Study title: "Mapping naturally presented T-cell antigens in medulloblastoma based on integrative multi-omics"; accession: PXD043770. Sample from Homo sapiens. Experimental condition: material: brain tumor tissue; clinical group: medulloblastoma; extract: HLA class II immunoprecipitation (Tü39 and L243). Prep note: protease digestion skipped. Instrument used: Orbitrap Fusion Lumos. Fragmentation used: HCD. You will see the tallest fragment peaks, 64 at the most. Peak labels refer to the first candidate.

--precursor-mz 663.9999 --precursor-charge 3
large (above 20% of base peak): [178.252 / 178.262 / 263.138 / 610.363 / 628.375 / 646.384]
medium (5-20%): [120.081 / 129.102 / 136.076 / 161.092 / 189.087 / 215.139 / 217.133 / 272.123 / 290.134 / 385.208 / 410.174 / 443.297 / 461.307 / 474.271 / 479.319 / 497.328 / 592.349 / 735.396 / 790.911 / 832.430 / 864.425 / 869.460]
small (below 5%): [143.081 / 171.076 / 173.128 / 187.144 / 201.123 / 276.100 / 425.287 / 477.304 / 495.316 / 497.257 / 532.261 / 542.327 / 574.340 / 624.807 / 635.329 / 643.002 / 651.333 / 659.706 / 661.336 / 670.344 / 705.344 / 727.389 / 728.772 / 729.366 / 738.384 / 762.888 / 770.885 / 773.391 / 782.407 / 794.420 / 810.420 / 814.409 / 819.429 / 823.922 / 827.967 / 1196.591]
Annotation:
ion	m/z
y2	263.138
immonium Y	136.076
b3-H2O	272.123
a2	161.092
b2	189.087
b15^2+	864.425
immonium F	120.081
b14^2+	790.911
y3	410.174
b4-H2O	385.208
b3	290.134
b12^2+	670.344
b5	532.261
b2-H2O	171.076
b12-H2O^2+	661.336
What it could be:
* TSTLEYKTTKADIQM(+15.99)PF | 90%
Chemical formula: C88H140N20O30S; Monoisotopic mass: 1988.9765 Da; Intensity explained: 30%; Bonds covered: 6 of 16; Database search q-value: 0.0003; Protein match: CD166 antigen (ALCAM, Q13740); Location: 202-218; Organism: Homo sapiens; Observed mass: 1988.978 Da; Order not shown by the fragments: T1-S2, L4-E5, Y6-D12, I13-Q14, P16-F17